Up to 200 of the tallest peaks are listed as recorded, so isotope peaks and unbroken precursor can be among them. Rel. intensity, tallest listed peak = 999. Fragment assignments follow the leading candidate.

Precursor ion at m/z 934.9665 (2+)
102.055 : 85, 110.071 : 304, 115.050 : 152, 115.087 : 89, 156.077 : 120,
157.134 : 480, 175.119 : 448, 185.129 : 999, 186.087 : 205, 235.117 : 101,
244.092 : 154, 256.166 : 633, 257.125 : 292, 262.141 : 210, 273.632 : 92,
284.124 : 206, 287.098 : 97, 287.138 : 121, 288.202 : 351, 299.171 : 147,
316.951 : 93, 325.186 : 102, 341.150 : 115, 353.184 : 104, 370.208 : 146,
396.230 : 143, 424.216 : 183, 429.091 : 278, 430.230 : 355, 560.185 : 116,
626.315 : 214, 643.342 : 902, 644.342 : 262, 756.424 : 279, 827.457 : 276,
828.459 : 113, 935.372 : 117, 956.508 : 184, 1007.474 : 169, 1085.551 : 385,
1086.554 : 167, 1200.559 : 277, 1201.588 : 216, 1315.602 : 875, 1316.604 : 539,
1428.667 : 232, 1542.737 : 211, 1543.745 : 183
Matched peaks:
ion	m/z
b_2	185.129
y_5	643.342
y_11	1315.602
b_3	256.166
y_11 iso1	1316.604
a_2	157.134
y_1	175.119
y_9	1085.551
y_2	288.202
int(AAN)	257.125
y_6	756.424
y_10	1200.559
y_7	827.457
y_5 iso1	644.342
y_12	1428.667
y_5-NH3	626.315
y_13	1542.737
int(AN)	186.087
y_8	956.508
b_5-NH3	424.216
y_13 iso1	1543.745
y_9 iso1	1086.554
int(ANI)	299.171
int(LAAN)	370.208
y_7 iso1	828.459
E immonium	102.055
Ranked matches:
- ALAANIDDEEALPEELR	firm
Mods: none | Theoretical neutral mass: 1867.9163 Da | Precursor error: +1.1 ppm | Matched intensity: 72% | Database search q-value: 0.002 | Neutral mass: 1867.918 Da

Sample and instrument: The sample originates from Haloferax volcanii. Sample details: material: cytoplasmic extract, nickel affinity eluate; extract: His6-tag co-affinity isolation, tryptic digest. Peptides were produced with trypsin as the protease. Run on LTQ Orbitrap Velos, fragmented with HCD.